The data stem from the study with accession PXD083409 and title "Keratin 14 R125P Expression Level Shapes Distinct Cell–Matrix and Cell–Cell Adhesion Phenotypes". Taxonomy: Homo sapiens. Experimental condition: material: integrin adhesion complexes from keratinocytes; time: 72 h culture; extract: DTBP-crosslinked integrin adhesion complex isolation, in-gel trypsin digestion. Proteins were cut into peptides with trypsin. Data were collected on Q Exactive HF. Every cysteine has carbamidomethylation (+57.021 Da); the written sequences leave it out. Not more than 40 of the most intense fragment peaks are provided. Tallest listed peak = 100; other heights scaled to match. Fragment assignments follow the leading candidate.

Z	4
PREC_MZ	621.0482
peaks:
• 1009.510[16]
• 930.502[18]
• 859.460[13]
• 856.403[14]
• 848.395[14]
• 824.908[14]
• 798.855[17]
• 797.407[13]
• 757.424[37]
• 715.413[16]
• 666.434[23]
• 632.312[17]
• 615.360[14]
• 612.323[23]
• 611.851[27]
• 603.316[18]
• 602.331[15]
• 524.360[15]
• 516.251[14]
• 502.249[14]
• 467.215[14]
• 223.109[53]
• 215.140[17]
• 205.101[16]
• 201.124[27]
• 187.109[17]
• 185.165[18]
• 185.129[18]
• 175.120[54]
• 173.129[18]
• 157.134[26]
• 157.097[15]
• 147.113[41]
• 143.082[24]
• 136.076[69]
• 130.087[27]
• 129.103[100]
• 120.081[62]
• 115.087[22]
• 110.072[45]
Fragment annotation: [(147.113, "y1 +K"), (798.855, "y12^2+"), (848.395, "y13^2+ +V"), (143.082, "b2 +AA"), (129.103, "y1-H2O"), (130.087, "y1-NH3"), (115.087, "a2"), (120.081, "imm(F)")]
Leading candidate: AAELTATQVEEEEEEEDFRKK
Confidence: toss-up